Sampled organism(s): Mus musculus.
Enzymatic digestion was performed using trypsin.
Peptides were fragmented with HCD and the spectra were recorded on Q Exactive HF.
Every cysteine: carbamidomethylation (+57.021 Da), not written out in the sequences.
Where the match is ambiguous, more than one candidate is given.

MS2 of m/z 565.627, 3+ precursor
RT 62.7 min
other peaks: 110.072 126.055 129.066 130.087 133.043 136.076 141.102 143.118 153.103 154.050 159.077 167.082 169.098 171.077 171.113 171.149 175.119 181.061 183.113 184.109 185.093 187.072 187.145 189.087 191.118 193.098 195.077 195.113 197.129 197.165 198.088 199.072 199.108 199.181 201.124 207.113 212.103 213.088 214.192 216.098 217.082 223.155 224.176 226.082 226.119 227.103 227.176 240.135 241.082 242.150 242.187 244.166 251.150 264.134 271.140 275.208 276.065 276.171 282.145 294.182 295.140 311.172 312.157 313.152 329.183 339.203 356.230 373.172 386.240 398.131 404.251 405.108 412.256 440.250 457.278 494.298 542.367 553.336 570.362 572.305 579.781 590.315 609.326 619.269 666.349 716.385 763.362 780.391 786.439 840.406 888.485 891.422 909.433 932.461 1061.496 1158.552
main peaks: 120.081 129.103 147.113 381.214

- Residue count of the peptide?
  The peptide is 15 residues long.

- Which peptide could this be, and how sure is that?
  1) KISQLSEENGDLSFK: confident

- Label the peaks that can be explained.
  y1 = 147.113, y2 = 294.182, y3 = 381.214, y4 = 494.298, y5 = 609.326, y6 = 666.349, y7 = 780.391, y8 = 909.433, b2 = 242.187, b4 = 457.278, b5 = 570.362, b7 = 786.439, y1-H2O = 129.103, y1-NH3 = 130.087, y2-H2O = 276.171, y7-NH3 = 763.362, y8-H2O = 891.422, b2-H2O = 224.176, b4-NH3 = 440.250, b5-NH3 = 553.336, a2 = 214.192, a5 = 542.367, int. ISQ-H2O = 311.172, int. ISQ = 329.183, int. GDLS = 373.172, imm. F = 120.081

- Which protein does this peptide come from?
  Nuclear mitotic apparatus protein 1 (Numa1, E9Q7G0), residues 310 to 324.

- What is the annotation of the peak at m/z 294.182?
  m/z 294.182, ion y2, the last 2 residues (FK), charge 1+.